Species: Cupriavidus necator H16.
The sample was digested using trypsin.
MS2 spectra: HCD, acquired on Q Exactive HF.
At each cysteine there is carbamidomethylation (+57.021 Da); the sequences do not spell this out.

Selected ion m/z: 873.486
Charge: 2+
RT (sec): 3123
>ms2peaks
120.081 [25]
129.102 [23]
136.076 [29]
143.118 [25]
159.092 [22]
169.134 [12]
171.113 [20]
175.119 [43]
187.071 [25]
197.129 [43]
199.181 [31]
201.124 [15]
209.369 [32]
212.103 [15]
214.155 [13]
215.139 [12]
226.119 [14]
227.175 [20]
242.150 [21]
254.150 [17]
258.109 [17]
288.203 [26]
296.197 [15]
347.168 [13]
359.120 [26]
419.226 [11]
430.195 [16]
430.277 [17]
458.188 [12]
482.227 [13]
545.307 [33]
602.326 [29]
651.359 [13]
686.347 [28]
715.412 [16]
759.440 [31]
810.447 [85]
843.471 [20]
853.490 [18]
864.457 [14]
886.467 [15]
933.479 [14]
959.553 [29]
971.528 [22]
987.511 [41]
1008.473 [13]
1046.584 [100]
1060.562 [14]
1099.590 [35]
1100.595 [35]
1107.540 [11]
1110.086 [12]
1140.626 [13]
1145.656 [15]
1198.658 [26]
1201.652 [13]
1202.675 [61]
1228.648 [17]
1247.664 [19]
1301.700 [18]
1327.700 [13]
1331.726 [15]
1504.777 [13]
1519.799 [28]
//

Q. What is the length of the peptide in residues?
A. Length: 17 residues.

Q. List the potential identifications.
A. LLSTEGVSSLTIGEIAR
Estimated probability: 0.99

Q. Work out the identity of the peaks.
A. y10 at 1046.58 | y12 at 1202.68 | y1 at 175.12 | y5 at 545.31 | a2 at 199.18 | y7 at 759.44 | y9 at 959.55 | y15 at 1519.80 | b2 at 227.18 | b3-H2O at 296.20 | y13 at 1331.73 | y11 at 1145.66
Likely also present: QLGEAFITTVPDADLR [z=2] - b2 at 242.15 | y2 at 288.20 | y6 at 686.35 | y8 at 886.47 | y9 at 987.51 | b10 at 1060.56 | y10 at 1100.60 | y11 at 1247.66